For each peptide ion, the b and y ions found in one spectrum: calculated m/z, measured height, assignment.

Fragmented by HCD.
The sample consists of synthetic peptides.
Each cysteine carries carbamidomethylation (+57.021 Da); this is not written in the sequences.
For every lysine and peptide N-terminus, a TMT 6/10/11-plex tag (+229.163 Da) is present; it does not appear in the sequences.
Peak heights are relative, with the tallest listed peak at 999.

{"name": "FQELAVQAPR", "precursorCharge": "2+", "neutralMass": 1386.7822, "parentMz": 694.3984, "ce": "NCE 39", "peakList": [[175.119, 281, "y1+"], [272.172, 416, "y2+"], [343.209, 198, "y3+"], [377.239, 614, "b1+"], [471.267, 156, "y4+"], [505.297, 343, "b2+"], [570.336, 146, "y5+"], [634.340, 708, "b3+"], [641.373, 250, "y6+"], [747.424, 489, "b4+"], [754.457, 395, "y7+"], [818.461, 999, "b5+"], [883.500, 250, "y8+"], [917.529, 510, "b6+"], [1011.558, 354, "y9+"], [1045.588, 270, "b7+"], [1116.625, 135, "b8+"]]}

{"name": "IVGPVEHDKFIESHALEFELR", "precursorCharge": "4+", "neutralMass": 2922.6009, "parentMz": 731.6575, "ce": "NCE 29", "peakList": [[175.119, 250, "y1+"], [288.203, 624, "y2+"], [343.254, 250, "b1+"], [442.323, 125, "b2+"], [478.622, 250, "b9+++"], [481.287, 125, "b7++"], [499.344, 250, "b3+"], [507.772, 250, "y8++"], [527.645, 500, "b10+++"], [538.801, 125, "b8++"], [551.288, 250, "y9++"], [564.314, 250, "y4+"], [565.340, 250, "b11+++"], [608.354, 375, "b12+++"], [637.364, 250, "b13+++"], [683.051, 500, "b14+++"], [693.357, 500, "y5+"], [700.707, 250, "y15+++"], [706.730, 624, "b15+++"], [744.424, 250, "b16+++"], [787.439, 250, "b17+++"], [790.964, 125, "b10++"], [806.441, 874, "y6+"], [824.508, 375, "b6+"], [847.506, 125, "b11++"], [877.478, 999, "y7+"], [879.476, 375, "b19+++"], [912.027, 375, "b12++"], [924.514, 375, "y13++"], [955.543, 375, "b13++"], [1014.537, 125, "y8+"], [1101.569, 250, "y9+"], [1230.611, 250, "y10+"]]}

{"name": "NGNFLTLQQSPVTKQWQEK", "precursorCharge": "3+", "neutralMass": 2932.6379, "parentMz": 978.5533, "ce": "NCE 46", "peakList": [[344.213, 400, "b1+"], [376.276, 430, "y1+"], [401.235, 230, "b2+"], [505.318, 220, "y2+"], [515.278, 999, "b3+"], [633.377, 200, "y3+"], [662.346, 929, "b4+"], [775.430, 519, "b5+"], [819.456, 150, "y4+"], [876.478, 360, "b6+"], [947.515, 50, "y5+"], [989.562, 60, "b7+"], [1117.620, 40, "b8+"]]}

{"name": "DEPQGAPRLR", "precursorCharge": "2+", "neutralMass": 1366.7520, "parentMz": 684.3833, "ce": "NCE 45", "peakList": [[175.119, 839, "y1+"], [288.203, 100, "y2+"], [345.197, 999, "b1+"], [447.767, 80, "y8++"], [474.240, 589, "b2+"], [540.785, 110, "b8++"], [541.357, 110, "y4+"], [669.415, 80, "y6+"], [699.351, 180, "b4+"], [756.373, 290, "b5+"], [827.410, 250, "b6+"], [894.527, 220, "y8+"], [1023.569, 110, "y9+"]]}

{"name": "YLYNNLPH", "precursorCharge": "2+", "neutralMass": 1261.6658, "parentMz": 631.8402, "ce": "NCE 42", "peakList": [[156.077, 999, "y1+"], [253.130, 490, "y2+"], [393.234, 549, "b1+"], [506.318, 649, "b2+"], [669.381, 380, "b3+"], [783.424, 539, "b4+"], [897.467, 360, "b5+"], [1107.604, 90, "b7+"]]}

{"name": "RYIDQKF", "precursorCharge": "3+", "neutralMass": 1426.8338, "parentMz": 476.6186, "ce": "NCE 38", "peakList": [[166.086, 90, "y1+"], [193.639, 110, "b1++"], [275.171, 70, "b2++"], [326.205, 20, "y3++"], [331.713, 50, "b3++"], [386.271, 70, "b1+"], [389.226, 999, "b4++"], [453.256, 80, "b5++"], [523.344, 260, "y2+"], [549.335, 40, "b2+"], [651.403, 330, "y3+"], [766.430, 100, "y4+"], [777.446, 180, "b4+"], [879.514, 20, "y5+"], [905.504, 50, "b5+"], [1042.577, 20, "y6+"]]}

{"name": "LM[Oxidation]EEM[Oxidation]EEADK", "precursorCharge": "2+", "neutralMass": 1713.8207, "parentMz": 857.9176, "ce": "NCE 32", "peakList": [[343.254, 320, "b1+"], [376.276, 999, "y1+"], [490.290, 80, "b2+"], [491.303, 130, "y2+"], [562.340, 200, "y3+"], [619.332, 80, "b3+"], [691.382, 150, "y4+"], [748.375, 100, "b4+"], [820.425, 110, "y5+"], [895.410, 20, "b5+"], [967.460, 50, "y6+"], [1024.453, 20, "b6+"], [1096.503, 60, "y7+"], [1153.495, 30, "b7+"], [1224.533, 20, "b8+"], [1225.546, 40, "y8+"], [1339.559, 110, "b9+"], [1372.581, 20, "y9+"]]}

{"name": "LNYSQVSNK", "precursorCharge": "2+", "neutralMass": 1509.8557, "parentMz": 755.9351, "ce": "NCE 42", "peakList": [[343.254, 949, "b1+"], [376.276, 689, "y1+"], [457.297, 999, "b2+"], [490.319, 320, "y2+"], [577.351, 739, "y3+"], [620.361, 380, "b3+"], [676.419, 290, "y4+"], [707.393, 350, "b4+"], [804.478, 100, "y5+"], [835.451, 470, "b5+"], [891.510, 190, "y6+"], [934.520, 180, "b6+"], [1021.552, 70, "b7+"], [1054.573, 70, "y7+"], [1135.594, 50, "b8+"], [1168.616, 90, "y8+"]]}

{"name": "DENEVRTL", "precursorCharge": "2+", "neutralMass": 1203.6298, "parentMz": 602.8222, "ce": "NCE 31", "peakList": [[233.150, 70, "y2+"], [345.197, 180, "b1+"], [474.240, 110, "b2+"], [486.751, 270, "b6++"], [488.319, 599, "y4+"], [537.275, 90, "b7++"], [588.283, 180, "b3+"], [717.325, 999, "b4+"], [731.405, 110, "y6+"], [816.394, 220, "b5+"], [860.447, 180, "y7+"]]}

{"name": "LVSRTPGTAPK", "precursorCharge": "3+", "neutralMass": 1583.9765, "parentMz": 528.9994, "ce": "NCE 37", "peakList": [[237.168, 230, "y2++"], [272.686, 10, "y3++"], [343.232, 230, "b4++"], [376.276, 300, "y1+"], [393.755, 120, "b5++"], [400.247, 60, "y6++"], [442.323, 160, "b2+"], [450.771, 10, "y7++"], [470.793, 30, "b7++"], [473.328, 999, "y2+"], [521.316, 100, "b8++"], [544.366, 200, "y3+"], [556.835, 110, "b9++"], [572.338, 80, "y9++"], [605.361, 30, "b10++"], [621.872, 250, "y10++"], [645.413, 120, "y4+"], [685.456, 40, "b4+"], [702.435, 130, "y5+"], [799.488, 310, "y6+"], [900.535, 80, "y7+"], [1041.625, 30, "b8+"], [1112.662, 70, "b9+"]]}

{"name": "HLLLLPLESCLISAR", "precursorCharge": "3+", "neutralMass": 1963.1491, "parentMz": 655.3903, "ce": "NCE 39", "peakList": [[175.119, 120, "y1+"], [240.660, 80, "b2++"], [246.156, 40, "y2+"], [297.202, 230, "b3++"], [333.188, 140, "y3+"], [353.744, 180, "b4++"], [367.229, 360, "b1+"], [410.286, 50, "b5++"], [446.272, 140, "y4+"], [458.813, 30, "b6++"], [480.313, 639, "b2+"], [559.356, 120, "y5+"], [573.303, 90, "y10++"], [593.397, 999, "b3+"], [706.481, 799, "b4+"], [719.387, 120, "y6+"], [806.419, 380, "y7+"], [819.565, 280, "b5+"], [935.461, 410, "y8+"], [1048.546, 200, "y9+"], [1145.598, 500, "y10+"], [1258.682, 20, "y11+"]]}